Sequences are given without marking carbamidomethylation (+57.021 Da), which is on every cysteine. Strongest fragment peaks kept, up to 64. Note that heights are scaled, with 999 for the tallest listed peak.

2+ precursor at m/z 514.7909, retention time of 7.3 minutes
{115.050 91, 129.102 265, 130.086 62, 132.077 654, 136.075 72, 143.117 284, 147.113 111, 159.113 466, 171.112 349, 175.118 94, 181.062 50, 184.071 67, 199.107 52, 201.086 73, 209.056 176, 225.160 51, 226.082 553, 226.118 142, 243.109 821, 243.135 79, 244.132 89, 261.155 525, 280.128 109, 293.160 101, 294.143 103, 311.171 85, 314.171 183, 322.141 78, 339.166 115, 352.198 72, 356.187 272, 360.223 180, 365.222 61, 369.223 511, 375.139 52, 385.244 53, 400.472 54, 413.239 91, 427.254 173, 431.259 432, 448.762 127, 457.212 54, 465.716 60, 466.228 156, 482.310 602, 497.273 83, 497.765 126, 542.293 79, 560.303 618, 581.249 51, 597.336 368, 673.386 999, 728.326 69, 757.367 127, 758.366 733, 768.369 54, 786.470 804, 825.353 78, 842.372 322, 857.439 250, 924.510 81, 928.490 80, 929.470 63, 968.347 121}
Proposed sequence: NQLLEAVNK [very high, 99%]
Molecular formula: C44H77N13O15; Error: +1.0 ppm; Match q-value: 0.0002; Residues whose order the peaks leave open: N1-Q2
Annotation: y1-18 = 129.102, y1-17 = 130.086, int(AV-28) = 143.117, y1 = 147.113, int(AV) = 171.112, int(EA) = 201.086, b2-17 = 226.082, b2 = 243.109, int(LE) = 243.135, y2-17 = 244.132, y2 = 261.155, int(LEA) = 314.171, b3-17 = 339.166, y3 = 360.223, int(LEAV) = 413.239, int(LLEA) = 427.254, y4 = 431.259, y8-18^2 = 448.762, y5-18 = 542.293, y5 = 560.303, y6 = 673.386, y7 = 786.470

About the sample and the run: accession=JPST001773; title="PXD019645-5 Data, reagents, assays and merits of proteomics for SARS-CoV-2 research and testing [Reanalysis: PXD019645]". The proteins were cleaved with trypsin. Run on Orbitrap Fusion Lumos.